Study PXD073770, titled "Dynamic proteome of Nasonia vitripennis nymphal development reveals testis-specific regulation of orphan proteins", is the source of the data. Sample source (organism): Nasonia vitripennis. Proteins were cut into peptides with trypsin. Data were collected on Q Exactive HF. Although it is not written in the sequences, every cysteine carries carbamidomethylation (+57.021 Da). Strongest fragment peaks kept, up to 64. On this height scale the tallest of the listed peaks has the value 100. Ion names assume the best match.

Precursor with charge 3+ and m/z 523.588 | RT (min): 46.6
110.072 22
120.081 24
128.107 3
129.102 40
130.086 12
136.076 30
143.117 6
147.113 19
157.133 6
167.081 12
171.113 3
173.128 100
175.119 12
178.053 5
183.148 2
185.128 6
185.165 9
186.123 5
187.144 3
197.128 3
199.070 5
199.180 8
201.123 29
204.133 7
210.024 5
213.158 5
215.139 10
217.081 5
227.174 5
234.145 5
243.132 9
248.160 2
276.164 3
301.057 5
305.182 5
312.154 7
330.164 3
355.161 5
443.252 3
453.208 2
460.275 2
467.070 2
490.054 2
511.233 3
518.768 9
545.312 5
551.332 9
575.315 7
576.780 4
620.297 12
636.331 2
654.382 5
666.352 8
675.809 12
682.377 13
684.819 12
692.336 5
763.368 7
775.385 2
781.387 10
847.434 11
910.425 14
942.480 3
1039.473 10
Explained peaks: 147.11 [y1+]; 551.33 [y4+]; 276.16 [y4++]; 666.35 [y5+]; 781.39 [y6+]; 910.43 [y7+]; 1039.47 [y8+]; 576.78 [y9++]; 620.30 [y10++]; 684.82 [y11++]; 201.12 [b2+]; 330.16 [b3+]; 129.10 [y1-H2O+]; 130.09 [y1-NH3+]; 763.37 [y6-H2O+]; 511.23 [y8-H2O++]; 675.81 [y11-H2O++]; 312.15 [b3-H2O+]; 173.13 [a2+]; 199.07 [int(ES-H2O)]; 215.14 [int(LE-CO)]; 217.08 [int(ES)]; 243.13 [int(LE)]; 443.25 [int(LESL)]; 120.08 [imm. F]
ID: SLESLEEDDTRFK (confidence 99%)
Chemical formula: C66H105N17O27
Bonds covered: 9 of 12
Protein match: coproporphyrinogen oxidase (100119936, A0A7M7IUB3)
Protein's organism: Nasonia vitripennis